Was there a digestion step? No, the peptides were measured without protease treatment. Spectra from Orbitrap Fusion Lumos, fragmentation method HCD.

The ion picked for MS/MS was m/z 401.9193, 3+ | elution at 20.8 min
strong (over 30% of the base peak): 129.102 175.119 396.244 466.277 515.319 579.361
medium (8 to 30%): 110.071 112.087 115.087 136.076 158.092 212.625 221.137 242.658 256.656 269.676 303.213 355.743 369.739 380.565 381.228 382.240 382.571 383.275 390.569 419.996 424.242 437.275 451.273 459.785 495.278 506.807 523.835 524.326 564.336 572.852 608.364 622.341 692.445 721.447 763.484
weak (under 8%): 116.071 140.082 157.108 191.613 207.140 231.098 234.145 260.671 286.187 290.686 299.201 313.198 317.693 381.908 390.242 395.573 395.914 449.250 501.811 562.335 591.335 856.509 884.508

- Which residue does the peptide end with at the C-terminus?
  Arginine, written R.

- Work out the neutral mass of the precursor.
  The m/z less the proton mass (1.00728), all multiplied by 3, is 1202.736 Da.

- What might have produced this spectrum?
  RQRAILYKR [0.99]

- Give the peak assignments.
  175.12 = y1, 303.21 = y2, 466.28 = y3, 579.36 = y4, 692.45 = y5, 763.48 = y6, 524.33 = y8++, 221.14 = b3++, 256.66 = b4++, 313.20 = b5++, 369.74 = b6++, 451.27 = b7++, 515.32 = b8++, 157.11 = y1-H2O, 158.09 = y1-NH3, 286.19 = y2-NH3, 449.25 = y3-NH3, 562.34 = y4-NH3, 424.24 = b3-NH3, 212.63 = b3-NH3++, 495.28 = b4-NH3, 608.36 = b5-NH3, 721.45 = b6-NH3, 884.51 = b7-NH3, 506.81 = b8-NH3++, 395.91 = precursor-H2O+++, 396.24 = precursor-NH3+++, 390.24 = internal ILY, 112.09 = Imm-R-NH3, 136.08 = Imm-Y

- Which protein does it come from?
  Large ribosomal subunit protein eL8 (RPL7A, P62424), residues 65 to 73.

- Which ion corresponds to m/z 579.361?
  At m/z 579.361: y4, corresponding to the last 4 residues (LYKR), charge 1+.

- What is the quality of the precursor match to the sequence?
  The error is +0.1 ppm relative to the theoretical m/z of 401.9193.

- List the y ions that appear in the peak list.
  y1, y2, y3, y4, y5, y6 and y8.